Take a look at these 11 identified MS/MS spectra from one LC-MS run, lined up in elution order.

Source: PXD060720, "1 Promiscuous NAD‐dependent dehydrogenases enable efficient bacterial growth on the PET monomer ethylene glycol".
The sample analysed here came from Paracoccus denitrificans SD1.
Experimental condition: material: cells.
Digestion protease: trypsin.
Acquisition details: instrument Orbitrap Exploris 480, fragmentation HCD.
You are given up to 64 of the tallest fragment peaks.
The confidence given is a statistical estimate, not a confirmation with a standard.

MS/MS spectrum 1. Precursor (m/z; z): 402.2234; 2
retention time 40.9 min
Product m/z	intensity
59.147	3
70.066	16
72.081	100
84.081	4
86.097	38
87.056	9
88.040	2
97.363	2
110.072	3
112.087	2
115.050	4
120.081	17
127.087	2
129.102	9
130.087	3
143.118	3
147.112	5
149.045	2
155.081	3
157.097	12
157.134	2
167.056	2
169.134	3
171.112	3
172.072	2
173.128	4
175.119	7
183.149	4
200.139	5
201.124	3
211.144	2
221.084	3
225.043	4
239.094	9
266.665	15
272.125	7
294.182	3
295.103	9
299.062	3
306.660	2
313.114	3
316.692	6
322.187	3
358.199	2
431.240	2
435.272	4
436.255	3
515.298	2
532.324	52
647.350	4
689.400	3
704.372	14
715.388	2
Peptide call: VGDPLFR
Estimated confidence: 99%
Calculated mass: 802.4337 Da | Residues whose order the peaks leave open: none
Annotated peaks:
mz,ion
175.12,y1
322.19,y2
435.27,y3
532.32,y4
266.67,y4++
647.35,y5
704.37,y6
157.10,b2
272.13,b3
515.30,y4-NH3
129.10,a2
183.15,internal-PL-CO
211.14,internal-PL
70.07,Imm-P
72.08,Imm-V
86.10,Imm-L/I
88.04,Imm-D
112.09,Imm-R-NH3
120.08,Imm-F

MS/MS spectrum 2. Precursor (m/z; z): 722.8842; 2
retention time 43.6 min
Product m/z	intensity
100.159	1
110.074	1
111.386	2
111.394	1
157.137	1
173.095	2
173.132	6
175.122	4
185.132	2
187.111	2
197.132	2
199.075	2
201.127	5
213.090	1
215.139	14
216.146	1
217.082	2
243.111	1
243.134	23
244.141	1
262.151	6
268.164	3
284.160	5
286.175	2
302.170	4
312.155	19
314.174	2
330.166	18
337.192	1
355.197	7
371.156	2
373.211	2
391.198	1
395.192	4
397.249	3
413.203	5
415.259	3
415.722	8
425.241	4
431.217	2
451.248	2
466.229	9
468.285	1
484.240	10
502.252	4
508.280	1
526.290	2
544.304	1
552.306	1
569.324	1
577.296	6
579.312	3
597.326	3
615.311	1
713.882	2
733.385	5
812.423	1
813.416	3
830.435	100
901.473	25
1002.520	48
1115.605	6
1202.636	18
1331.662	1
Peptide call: IESITAPGVSVESR
Estimated confidence: 99%
Calculated mass: 1443.7569 Da | Residues whose order the peaks leave open: I1-E2, G8-V9, S10-V11, S13-R14
Annotated peaks:
mz,ion
262.15,y2
391.20,y3
577.30,y5
733.39,y7
830.44,y8
415.72,y8++
901.47,y9
1002.52,y10
1115.61,y11
1202.64,y12
243.13,b2
330.17,b3
244.14,y2-H2O
812.42,y8-H2O
813.42,y8-NH3
312.16,b3-H2O
425.24,b4-H2O
526.29,b5-H2O
597.33,b6-H2O
215.14,a2
302.17,a3
713.88,precursor-H2O++
217.08,internal-ES
268.16,internal-ITA-H2O
286.18,internal-ITA
431.22,internal-ESIT

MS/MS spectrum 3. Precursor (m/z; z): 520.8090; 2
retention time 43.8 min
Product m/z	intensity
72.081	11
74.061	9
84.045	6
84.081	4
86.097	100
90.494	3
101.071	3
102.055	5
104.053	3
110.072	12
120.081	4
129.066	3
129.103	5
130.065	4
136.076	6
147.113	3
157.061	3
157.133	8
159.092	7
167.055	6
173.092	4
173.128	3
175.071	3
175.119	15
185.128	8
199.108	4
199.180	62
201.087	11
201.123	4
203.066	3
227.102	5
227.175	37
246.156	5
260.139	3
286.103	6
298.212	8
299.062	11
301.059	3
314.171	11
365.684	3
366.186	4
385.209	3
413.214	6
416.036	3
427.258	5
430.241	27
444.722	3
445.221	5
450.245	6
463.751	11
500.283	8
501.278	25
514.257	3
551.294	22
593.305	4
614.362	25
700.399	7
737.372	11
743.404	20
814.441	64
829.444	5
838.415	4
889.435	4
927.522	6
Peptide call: LLAELAPGTR
Estimated confidence: 99%
Calculated mass: 1039.6026 Da | Residues whose order the peaks leave open: P7-T9
Annotated peaks:
mz,ion
175.12,y1
430.24,y4
501.28,y5
614.36,y6
743.40,y7
814.44,y8
927.52,y9
227.18,b2
298.21,b3
427.26,b4
413.21,y4-NH3
199.18,a2
157.13,internal-LA-CO
173.09,internal-AE-CO
185.13,internal-LA
201.09,internal-AE
314.17,internal-LAE
385.21,internal-AELA
74.06,Imm-T
84.05,Imm-E-H2O
86.10,Imm-L/I
102.06,Imm-E

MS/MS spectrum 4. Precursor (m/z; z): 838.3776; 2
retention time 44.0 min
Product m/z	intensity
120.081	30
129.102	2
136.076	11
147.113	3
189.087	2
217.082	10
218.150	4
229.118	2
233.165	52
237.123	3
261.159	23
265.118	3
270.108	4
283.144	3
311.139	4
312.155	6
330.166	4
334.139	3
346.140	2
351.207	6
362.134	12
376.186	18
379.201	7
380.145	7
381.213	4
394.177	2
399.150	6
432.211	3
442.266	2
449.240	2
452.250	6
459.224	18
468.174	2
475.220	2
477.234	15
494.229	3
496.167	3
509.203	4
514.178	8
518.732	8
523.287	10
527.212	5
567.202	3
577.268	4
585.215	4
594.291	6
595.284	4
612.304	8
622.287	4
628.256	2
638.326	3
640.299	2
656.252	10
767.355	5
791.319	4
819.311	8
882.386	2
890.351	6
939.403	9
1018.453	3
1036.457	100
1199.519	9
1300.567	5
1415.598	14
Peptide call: FIDTYPGDEDAAYAK
Estimated confidence: 99%
Calculated mass: 1674.7413 Da | Residues whose order the peaks leave open: F1-I2, E9-D10
Annotated peaks:
mz,ion
147.11,y1
218.15,y2
381.21,y3
452.25,y4
523.29,y5
767.36,y7
882.39,y8
939.40,y9
1036.46,y10
518.73,y10++
1199.52,y11
1300.57,y12
1415.60,y13
261.16,b2
376.19,b3
477.23,b4
640.30,b5
129.10,y1-H2O
1018.45,y10-H2O
459.22,b4-H2O
622.29,b5-H2O
233.17,a2
449.24,a4
612.30,a5
189.09,internal-DT-CO
217.08,internal-DT
229.12,internal-ID
237.12,internal-TY-CO
265.12,internal-TY
270.11,internal-PGD
312.16,internal-IDT-H2O
330.17,internal-IDT
362.13,internal-DTY-H2O
380.15,internal-DTY
399.15,internal-PGDE
514.18,internal-PGDED
585.22,internal-PGDEDA
120.08,Imm-F
136.08,Imm-Y

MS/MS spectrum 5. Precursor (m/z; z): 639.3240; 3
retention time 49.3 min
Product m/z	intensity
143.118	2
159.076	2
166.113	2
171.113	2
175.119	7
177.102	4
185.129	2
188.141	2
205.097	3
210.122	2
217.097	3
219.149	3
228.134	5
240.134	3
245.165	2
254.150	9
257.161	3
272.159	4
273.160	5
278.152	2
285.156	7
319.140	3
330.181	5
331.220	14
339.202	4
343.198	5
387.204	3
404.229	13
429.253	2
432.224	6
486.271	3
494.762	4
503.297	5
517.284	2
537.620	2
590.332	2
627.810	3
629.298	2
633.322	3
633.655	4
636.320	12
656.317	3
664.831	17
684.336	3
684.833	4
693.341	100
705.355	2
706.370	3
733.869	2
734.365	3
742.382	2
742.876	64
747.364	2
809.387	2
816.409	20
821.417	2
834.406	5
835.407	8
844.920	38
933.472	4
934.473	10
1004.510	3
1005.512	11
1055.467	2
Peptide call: GGLGFVGGPGETQIEADRR
Estimated confidence: 99%
Calculated mass: 1914.9548 Da | Residues whose order the peaks leave open: G1-L3, G10-E11, T12-E15, A16-D17
Annotated peaks:
mz,ion
175.12,y1
331.22,y2
166.11,y2++
517.28,y4
494.76,y8++
636.32,y11++
664.83,y12++
693.34,y13++
742.88,y14++
816.41,y15++
844.92,y16++
228.13,b3
285.16,b4
432.22,b5
742.38,b9
629.30,y5-NH3
627.81,y11-NH3++
656.32,y12-NH3++
684.34,y13-H2O++
684.83,y13-NH3++
733.87,y14-H2O++
734.37,y14-NH3++
210.12,b3-H2O
257.16,a4
404.23,a5
633.32,precursor-H2O+++
633.66,precursor-NH3+++
143.12,internal-GL-CO
171.11,internal-GL
177.10,internal-GF-CO
205.10,internal-GF
Likely interfering peptide: GTIAVEDVNVMK, 2+, precursor 638.33. Ions: b2 159.08, b3 272.16, y2 278.15, b4 343.20, y5 590.33, y6 705.36, y7 834.41, y8 933.47, y9 1004.51

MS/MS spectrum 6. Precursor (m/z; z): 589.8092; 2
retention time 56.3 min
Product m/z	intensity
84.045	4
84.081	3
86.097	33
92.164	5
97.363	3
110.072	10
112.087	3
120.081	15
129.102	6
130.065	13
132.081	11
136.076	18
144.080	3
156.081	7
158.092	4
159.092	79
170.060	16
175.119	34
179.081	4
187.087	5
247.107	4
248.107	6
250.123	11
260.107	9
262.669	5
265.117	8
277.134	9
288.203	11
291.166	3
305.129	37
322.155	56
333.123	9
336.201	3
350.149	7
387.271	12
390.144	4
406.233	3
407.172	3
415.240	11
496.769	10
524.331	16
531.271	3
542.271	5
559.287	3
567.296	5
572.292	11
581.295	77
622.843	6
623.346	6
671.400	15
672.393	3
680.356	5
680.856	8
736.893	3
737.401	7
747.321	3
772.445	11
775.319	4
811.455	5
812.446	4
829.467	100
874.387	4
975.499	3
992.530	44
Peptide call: WYGTFHVLR
Estimated confidence: 99%
Calculated mass: 1177.6033 Da | Residues whose order the peaks leave open: none
Annotated peaks:
mz,ion
175.12,y1
288.20,y2
387.27,y3
524.33,y4
262.67,y4++
671.40,y5
336.20,y5++
772.45,y6
829.47,y7
415.24,y7++
992.53,y8
496.77,y8++
350.15,b2
407.17,b3
158.09,y1-NH3
811.46,y7-H2O
812.45,y7-NH3
406.23,y7-H2O++
975.50,y8-NH3
322.16,a2
581.30,precursor-NH3++
86.10,Imm-L/I
110.07,Imm-H
112.09,Imm-R-NH3
120.08,Imm-F
136.08,Imm-Y
159.09,Imm-W

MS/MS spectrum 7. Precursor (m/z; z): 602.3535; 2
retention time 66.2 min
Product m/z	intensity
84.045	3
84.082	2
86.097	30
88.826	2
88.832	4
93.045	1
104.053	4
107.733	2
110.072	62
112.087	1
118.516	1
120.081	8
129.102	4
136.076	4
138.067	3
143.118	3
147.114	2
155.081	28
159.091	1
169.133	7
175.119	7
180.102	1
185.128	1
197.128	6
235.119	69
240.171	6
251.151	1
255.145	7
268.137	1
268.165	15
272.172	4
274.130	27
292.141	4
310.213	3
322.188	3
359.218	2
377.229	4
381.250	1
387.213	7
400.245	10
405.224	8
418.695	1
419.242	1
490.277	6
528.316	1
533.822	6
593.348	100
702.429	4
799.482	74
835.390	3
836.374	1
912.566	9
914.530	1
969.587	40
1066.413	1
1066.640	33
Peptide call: HPGIPVIAFPR
Estimated confidence: 99%
Calculated mass: 1202.6924 Da | Residues whose order the peaks leave open: V6-I7
Annotated peaks:
mz,ion
175.12,y1
272.17,y2
419.24,y3
490.28,y4
702.43,y6
799.48,y7
400.25,y7++
912.57,y8
969.59,y9
1066.64,y10
533.82,y10++
235.12,b2
292.14,b3
405.22,b4
255.15,y2-NH3
274.13,b3-H2O
387.21,b4-H2O
914.53,b9-H2O
377.23,a4
593.35,precursor-H2O++
155.08,internal-PG
169.13,internal-PV-CO
185.13,internal-IA
197.13,internal-PV
268.17,internal-PGI
310.21,internal-IPV
381.25,internal-PVIA
528.32,internal-PVIAF
86.10,Imm-L/I
110.07,Imm-H
112.09,Imm-R-NH3
120.08,Imm-F

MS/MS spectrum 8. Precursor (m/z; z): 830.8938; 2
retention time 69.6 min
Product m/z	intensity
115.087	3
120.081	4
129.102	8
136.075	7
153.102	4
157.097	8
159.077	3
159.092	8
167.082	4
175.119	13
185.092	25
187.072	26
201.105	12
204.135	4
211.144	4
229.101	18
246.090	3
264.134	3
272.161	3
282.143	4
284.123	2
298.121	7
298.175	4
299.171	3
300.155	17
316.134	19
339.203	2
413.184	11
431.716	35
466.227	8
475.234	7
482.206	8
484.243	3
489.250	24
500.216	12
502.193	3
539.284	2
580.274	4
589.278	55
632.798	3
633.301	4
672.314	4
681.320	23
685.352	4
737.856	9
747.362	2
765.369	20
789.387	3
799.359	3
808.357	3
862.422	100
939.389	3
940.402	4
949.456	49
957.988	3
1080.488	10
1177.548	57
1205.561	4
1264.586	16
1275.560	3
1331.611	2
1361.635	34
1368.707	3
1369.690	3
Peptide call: GELPSPMSPPSGCVFR
Estimated confidence: 90%
Annotated peaks:
mz,ion
175.12,y1
765.37,y7
862.42,y8
431.72,y8++
949.46,y9
475.23,y9++
1177.55,y11
589.28,y11++
1264.59,y12
632.80,y12++
1361.64,y13
681.32,y13++
737.86,y14++
187.07,b2
300.16,b3
484.24,b5
799.36,b8
747.36,y7-H2O
580.27,y11-H2O++
672.31,y13-H2O++
282.14,b3-H2O
466.23,b5-H2O
159.08,a2
272.16,a3
157.10,internal-PS-CO
167.08,internal-PS-H2O
185.09,internal-PS
201.11,internal-PM-CO
211.14,internal-LP
229.10,internal-PM
298.12,internal-SPM-H2O
298.18,internal-LPS
316.13,internal-SPM
413.18,internal-PSPM
500.22,internal-PSPMS
120.08,Imm-F
633.30,y12++ iso1

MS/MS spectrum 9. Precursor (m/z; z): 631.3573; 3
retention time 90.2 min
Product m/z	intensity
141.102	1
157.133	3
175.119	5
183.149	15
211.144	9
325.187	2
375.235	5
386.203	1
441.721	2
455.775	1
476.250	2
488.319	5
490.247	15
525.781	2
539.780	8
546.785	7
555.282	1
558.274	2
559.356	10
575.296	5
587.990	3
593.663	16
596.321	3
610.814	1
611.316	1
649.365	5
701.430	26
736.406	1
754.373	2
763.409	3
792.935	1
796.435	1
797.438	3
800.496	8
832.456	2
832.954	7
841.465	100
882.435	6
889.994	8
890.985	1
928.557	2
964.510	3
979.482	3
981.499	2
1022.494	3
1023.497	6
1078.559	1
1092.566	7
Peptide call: LPPLREEEQVAAAILSR
Estimated confidence: 99%
Calculated mass: 1891.0527 Da | Residues whose order the peaks leave open: L4-E8, L15-S16
Annotated peaks:
mz,ion
175.12,y1
375.24,y3
488.32,y4
559.36,y5
701.43,y7
800.50,y8
928.56,y9
792.94,y14++
841.47,y15++
889.99,y16++
593.66,y16+++
211.14,b2
964.51,b8
1092.57,b9
546.79,b9++
596.32,b10++
455.78,y9-H2O++
832.46,y15-H2O++
832.95,y15-NH3++
183.15,a2
754.37,internal-PLREEE

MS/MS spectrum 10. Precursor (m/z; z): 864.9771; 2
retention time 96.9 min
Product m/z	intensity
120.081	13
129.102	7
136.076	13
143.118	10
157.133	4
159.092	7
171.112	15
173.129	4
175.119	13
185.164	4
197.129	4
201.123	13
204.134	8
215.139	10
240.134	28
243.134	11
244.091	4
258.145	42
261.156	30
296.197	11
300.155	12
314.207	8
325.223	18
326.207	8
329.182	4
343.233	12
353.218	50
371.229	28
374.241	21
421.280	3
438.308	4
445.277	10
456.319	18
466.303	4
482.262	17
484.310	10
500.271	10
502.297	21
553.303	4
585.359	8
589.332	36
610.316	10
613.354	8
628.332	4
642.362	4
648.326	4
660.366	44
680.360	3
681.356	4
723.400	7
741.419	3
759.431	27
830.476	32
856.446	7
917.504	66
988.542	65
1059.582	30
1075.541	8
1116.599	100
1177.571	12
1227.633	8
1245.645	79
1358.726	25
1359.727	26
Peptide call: GLSLLEGAASAVASGALGGK
Estimated confidence: 99%
Calculated mass: 1727.9418 Da | Residues whose order the peaks leave open: G1-L2, G19-K20
Annotated peaks:
mz,ion
204.13,y2
261.16,y3
374.24,y4
445.28,y5
502.30,y6
589.33,y7
660.37,y8
759.43,y9
830.48,y10
917.50,y11
988.54,y12
1059.58,y13
1116.60,y14
1245.65,y15
1358.73,y16
171.11,b2
258.15,b3
371.23,b4
484.31,b5
613.35,b6
741.42,b8
129.10,y1-H2O
642.36,y8-H2O
240.13,b3-H2O
353.22,b4-H2O
466.30,b5-H2O
723.40,b8-H2O
143.12,a2
343.23,a4
456.32,a5
585.36,a6
173.13,internal-LS-CO
201.12,internal-LS
215.14,internal-LE-CO
243.13,internal-LE
296.20,internal-LSL-H2O
300.16,internal-LEG
314.21,internal-LSL
329.18,internal-ASAV
1359.73,y16 iso1

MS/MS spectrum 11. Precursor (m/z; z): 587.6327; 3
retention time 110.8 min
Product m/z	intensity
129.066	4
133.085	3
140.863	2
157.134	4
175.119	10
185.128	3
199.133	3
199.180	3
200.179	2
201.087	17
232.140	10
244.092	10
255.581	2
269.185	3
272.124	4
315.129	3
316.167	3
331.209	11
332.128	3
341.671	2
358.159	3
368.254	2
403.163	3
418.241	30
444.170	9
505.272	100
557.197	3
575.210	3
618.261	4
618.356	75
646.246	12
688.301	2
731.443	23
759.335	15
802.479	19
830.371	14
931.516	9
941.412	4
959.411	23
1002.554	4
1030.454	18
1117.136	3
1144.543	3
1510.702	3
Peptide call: AGDAEMALAEALLSSVGR
Estimated confidence: 99%
Calculated mass: 1759.8774 Da | Residues whose order the peaks leave open: A1-G2
Annotated peaks:
mz,ion
175.12,y1
232.14,y2
331.21,y3
418.24,y4
505.27,y5
618.36,y6
731.44,y7
802.48,y8
931.52,y9
1002.55,y10
129.07,b2
244.09,b3
315.13,b4
444.17,b5
575.21,b6
646.25,b7
759.34,b8
830.37,b9
959.41,b10
1030.45,b11
557.20,b6-H2O
941.41,b10-H2O
157.13,internal-AL-CO
185.13,internal-AL
201.09,internal-AE
272.12,internal-AEA
316.17,internal-MAL
332.13,internal-AEM
403.16,internal-AEMA